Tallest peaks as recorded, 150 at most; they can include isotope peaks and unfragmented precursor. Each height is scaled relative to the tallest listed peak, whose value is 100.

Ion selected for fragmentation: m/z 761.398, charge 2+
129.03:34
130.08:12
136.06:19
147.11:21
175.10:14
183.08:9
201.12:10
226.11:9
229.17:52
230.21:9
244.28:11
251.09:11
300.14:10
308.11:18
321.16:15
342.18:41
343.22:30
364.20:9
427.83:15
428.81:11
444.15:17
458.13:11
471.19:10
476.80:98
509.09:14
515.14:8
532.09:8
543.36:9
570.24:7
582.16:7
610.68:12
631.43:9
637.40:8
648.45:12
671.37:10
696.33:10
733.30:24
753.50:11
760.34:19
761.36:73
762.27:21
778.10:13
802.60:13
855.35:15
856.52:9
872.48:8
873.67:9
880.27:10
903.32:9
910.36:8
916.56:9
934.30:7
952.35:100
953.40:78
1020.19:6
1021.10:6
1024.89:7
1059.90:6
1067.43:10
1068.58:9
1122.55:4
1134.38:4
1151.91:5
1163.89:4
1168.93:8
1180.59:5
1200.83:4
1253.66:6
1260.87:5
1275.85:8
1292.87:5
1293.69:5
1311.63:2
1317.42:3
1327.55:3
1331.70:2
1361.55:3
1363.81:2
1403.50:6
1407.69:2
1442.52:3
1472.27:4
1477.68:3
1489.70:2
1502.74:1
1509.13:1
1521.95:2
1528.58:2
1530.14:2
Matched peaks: 175.10 y1 +R; 444.15 y4 +PGD; 543.36 y5 +V; 671.37 y7 +GA; 855.35 y9 +PS; 952.35 y10 +P; 476.80 y10++; 1067.43 y11 +D; 1180.59 y12 +L; 229.17 b2 +VE; 342.18 b3 +I; 570.24 b5 +LD; 934.30 y10-H2O; 201.12 a2; 856.52 y9 isotope; 953.40 y10 isotope
Putative peptide: VEILDPPSGAVPGDR
Est. probability: 99%
Next best: none in contention
Formula: C66H108N18O23
Theoretical neutral mass: 1520.7835 Da
Explained intensity: 40%
Bonds covered: 9 of 14

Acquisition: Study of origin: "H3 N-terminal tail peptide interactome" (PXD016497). Sample source (organism): Xenopus laevis. Conditions of this sample: material: egg extract; extract: biotinylated H3.3 N-terminal tail peptide pull-down, streptavidin beads. Proteins were subjected to digestion with trypsin. Spectra were recorded on Orbitrap Fusion using HCD fragmentation. Fragment tolerance: 0.5 m/z.